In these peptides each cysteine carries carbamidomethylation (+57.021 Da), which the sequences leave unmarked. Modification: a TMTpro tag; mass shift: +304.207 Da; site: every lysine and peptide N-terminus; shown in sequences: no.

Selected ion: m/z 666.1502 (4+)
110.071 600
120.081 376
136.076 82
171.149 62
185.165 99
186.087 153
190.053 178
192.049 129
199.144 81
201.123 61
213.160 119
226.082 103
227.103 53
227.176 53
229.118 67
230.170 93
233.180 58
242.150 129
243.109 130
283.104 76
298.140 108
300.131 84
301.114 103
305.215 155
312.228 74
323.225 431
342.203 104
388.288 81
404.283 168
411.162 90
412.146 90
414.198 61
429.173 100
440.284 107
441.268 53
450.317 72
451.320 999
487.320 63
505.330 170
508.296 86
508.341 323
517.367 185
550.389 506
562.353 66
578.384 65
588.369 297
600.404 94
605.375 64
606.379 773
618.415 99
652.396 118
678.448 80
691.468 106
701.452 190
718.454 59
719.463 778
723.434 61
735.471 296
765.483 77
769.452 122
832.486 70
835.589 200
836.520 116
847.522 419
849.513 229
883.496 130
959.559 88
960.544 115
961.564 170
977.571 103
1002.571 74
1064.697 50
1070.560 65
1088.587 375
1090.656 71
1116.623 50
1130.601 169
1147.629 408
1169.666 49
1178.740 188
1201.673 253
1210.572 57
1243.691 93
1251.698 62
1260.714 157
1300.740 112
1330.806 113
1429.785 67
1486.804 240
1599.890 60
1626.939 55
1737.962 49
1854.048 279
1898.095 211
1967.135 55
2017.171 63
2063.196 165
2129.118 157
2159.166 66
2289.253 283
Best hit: LSTIQNADLIVVIQNGQVK (confidence 99%)
Modified residues: only the fixed ones
Formula: C106[13C]14H207N27[15N]4O35
Precursor error: -0.2 ppm
Share of listed intensity explained: 43%
Bond coverage: 14 of 18
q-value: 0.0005
Neutral mass: 2660.572 Da
Fragment annotation: 300.131 (internal-QNG) | 301.114 (internal-NAD) | 305.215 (intact tag) | 312.228 (internal-IVV) | 342.203 (internal-DLI) | 414.198 (internal-NADL) | 429.173 (internal-QNAD) | 451.320 (y1+) | 487.320 (b2-H2O+) | 505.330 (b2+) | 550.389 (y2+) | 578.384 (a3+) | 588.369 (b3-H2O+) | 606.379 (b3+) | 678.448 (y3+) | 691.468 (a4+) | 719.463 (b4+) | 735.471 (y4+) | 832.486 (y5-NH3+) | 847.522 (b5+) | 849.513 (y5+) | 960.544 (y6-NH3+) | 961.564 (b6+) | 977.571 (y6+) | 1090.656 (y7+) | 1130.601 (b8-NH3+) | 1147.629 (b8+) | 1243.691 (b9-NH3+) | 1260.714 (b9+)

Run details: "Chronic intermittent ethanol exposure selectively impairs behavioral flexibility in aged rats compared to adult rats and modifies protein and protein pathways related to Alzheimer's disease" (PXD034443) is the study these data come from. The sample is from Rattus norvegicus. Experimental condition: material: hippocampus; time: aged (70 weeks old at start); tmt mix: ethanol gavage and water gavage rats; fraction: 13. Protein cleavage by trypsin. The instrument in this experiment was Q Exactive HF.